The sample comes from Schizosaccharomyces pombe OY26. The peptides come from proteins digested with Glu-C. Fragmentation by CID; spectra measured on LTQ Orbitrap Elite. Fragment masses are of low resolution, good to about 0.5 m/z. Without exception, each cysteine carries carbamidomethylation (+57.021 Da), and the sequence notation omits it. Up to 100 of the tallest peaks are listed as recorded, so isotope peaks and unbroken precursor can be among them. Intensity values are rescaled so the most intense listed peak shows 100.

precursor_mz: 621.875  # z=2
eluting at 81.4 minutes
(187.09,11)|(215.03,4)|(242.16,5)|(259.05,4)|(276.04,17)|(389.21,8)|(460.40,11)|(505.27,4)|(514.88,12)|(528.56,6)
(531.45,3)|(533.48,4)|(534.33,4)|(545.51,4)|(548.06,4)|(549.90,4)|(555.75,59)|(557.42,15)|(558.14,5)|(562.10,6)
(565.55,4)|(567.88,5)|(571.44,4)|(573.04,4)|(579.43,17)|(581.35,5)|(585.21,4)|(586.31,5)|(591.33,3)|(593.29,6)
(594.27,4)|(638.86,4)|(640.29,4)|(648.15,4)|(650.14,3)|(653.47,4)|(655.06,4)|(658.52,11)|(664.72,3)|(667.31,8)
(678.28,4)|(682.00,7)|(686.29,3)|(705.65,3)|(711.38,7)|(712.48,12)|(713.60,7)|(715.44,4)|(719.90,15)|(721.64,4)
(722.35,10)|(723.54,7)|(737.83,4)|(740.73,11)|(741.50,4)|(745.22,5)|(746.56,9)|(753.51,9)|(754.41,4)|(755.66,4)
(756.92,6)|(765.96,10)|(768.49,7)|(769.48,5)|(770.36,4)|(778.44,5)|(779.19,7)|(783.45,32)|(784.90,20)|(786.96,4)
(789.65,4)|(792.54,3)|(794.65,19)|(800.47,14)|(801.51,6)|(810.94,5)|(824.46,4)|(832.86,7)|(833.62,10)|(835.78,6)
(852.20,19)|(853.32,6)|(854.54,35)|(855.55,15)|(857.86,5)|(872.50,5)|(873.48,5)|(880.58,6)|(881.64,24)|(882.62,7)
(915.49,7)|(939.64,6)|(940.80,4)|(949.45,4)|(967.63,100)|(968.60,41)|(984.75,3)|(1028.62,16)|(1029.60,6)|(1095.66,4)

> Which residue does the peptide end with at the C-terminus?
Residue: glutamate (E).

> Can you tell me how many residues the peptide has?
It contains 11 residues.

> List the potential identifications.
1) TIIDRIAALKE [99%]

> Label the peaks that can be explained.
b9 967.63
b9 M+1 968.60
b8 854.54
b7 783.45
y2 276.04
y9 1028.62
b8 M+1 855.55
y7 800.47
b6 712.48
y9^2 514.88
y4 460.40
a2 187.09
y3 389.21
y8 915.49
y9 M+1 1029.60
y7 M+1 801.51
a9 939.64
b5-H2O 581.35
b10 1095.66

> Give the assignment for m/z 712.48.
The signal at m/z 712.48 corresponds to b6, namely the first 6 residues (TIIDRI), charge 1+.

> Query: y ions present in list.
y2, y3, y4, y7, y8 and y9.

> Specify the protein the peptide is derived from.
Mitochondrial import receptor subunit tom22 (tom22, O13813), residues 50 to 60.